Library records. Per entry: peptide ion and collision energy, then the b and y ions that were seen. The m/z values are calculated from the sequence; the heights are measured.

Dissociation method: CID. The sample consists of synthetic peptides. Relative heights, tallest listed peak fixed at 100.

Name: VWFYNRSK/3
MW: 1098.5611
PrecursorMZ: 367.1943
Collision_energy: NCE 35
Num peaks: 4
286.155 14 b2
334.180 4 y5²⁺
407.714 100 y6²⁺
500.754 28 y7²⁺

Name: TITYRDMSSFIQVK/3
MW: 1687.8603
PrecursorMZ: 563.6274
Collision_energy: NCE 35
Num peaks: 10
187.624 6 y3²⁺
215.139 4 b2
487.324 2 y4
634.392 2 y5
687.348 5 y11²⁺
721.424 2 y6
722.350 1 b12²⁺
737.872 100 y12²⁺
771.885 1 b13²⁺
808.456 2 y7

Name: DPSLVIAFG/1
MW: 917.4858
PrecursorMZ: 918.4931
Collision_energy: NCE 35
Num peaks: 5
413.203 2 b4
512.271 13 b5
625.356 21 b6
696.393 51 b7
843.461 100 b8

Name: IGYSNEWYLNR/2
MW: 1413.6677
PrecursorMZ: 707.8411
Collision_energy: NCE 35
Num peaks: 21
289.162 25 y2
334.176 6 b3
376.198 1 y5²⁺
402.246 45 y3
421.208 4 b4
535.251 6 b5
541.257 1 y8²⁺
565.309 89 y4
622.788 46 y9²⁺
651.299 12 y10²⁺
664.294 12 b6
751.389 100 y5
850.373 15 b7
880.431 32 y6
994.474 39 y7
1013.436 14 b8
1081.506 54 y8
1126.520 12 b9
1240.563 7 b10
1244.569 8 y9
1301.591 13 y10

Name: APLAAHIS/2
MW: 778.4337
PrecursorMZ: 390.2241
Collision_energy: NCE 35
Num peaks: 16
169.097 14 b2
219.134 5 y2
281.161 4 b6²⁺
282.181 12 b3
306.179 16 y6²⁺
337.703 26 b7²⁺
353.218 10 b4
354.706 100 y7²⁺
356.193 4 y3
424.255 1 b5
427.230 15 y4
498.267 31 y5
561.314 16 b6
611.351 45 y6
674.398 2 b7
708.404 2 y7

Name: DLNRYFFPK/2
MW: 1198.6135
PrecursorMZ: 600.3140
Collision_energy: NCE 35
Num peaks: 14
244.166 30 y2
391.234 13 y3
478.735 2 b7²⁺
486.259 3 y7²⁺
499.262 4 b4
527.261 3 b8²⁺
538.302 3 y4
542.801 63 y8²⁺
662.326 3 b5
701.366 4 y5
809.394 21 b6
857.467 1 y6
956.462 100 b7
971.510 3 y7

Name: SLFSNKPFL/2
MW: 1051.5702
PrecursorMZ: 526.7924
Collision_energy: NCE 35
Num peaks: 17
201.123 26 b2
279.170 4 y2
348.192 15 b3
353.200 5 y6²⁺
376.223 13 y3
426.734 81 y7²⁺
435.224 8 b4
461.245 7 b8²⁺
483.276 3 y8²⁺
504.318 13 y4
549.267 3 b5
618.361 18 y5
677.362 9 b6
705.393 47 y6
774.414 3 b7
852.461 100 y7
921.483 14 b8